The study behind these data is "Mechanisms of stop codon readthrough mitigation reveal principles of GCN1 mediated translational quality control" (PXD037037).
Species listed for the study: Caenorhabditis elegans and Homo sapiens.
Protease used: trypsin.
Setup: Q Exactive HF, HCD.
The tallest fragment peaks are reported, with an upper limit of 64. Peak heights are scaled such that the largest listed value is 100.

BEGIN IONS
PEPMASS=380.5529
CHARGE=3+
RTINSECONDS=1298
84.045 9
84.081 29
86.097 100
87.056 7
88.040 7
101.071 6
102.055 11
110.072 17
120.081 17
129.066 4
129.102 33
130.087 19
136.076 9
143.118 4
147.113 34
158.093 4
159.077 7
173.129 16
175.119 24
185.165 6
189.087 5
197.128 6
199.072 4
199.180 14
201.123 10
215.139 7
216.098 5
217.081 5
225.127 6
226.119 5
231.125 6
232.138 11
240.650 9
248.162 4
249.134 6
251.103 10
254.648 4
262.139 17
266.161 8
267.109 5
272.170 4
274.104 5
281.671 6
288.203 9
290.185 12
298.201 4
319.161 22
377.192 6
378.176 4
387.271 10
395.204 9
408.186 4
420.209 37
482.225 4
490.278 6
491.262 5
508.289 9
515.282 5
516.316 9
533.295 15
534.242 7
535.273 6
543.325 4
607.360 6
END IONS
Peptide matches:
* KHEIVLTGDK (99%)
Calculated mass: 1138.6346 Da | Mass error: +2.0 ppm | Explained intensity: 62% | Backbone bonds with an ion: 8 of 9 | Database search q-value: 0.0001 | Protein: EGF-like domain-containing protein (gldi-2, Q7JP80) | Protein positions: 560-569 | Species: Caenorhabditis elegans | Neutral mass: 1138.637 Da
Peak identities:
E-H2O immonium 84.045
K-NH3 immonium 84.081
L/I immonium 86.097
D immonium 88.040
E immonium 102.055
H immonium 110.072
y1-H2O 129.102
y1-NH3 130.087
y1 147.113
int. TG 159.077
int. LT-H2O 197.128
int. LT 215.139
b2-NH3 249.134
b4^2 254.648
y2 262.139
b2 266.161
int. HE 267.109
int. TGD 274.104
y3 319.161
b3-H2O 377.192
b3-NH3 378.176
b3 395.204
y4 420.209
b4-H2O 490.278
b4-NH3 491.262
b4 508.289
y5-H2O 515.282
y5 533.295
b5 607.360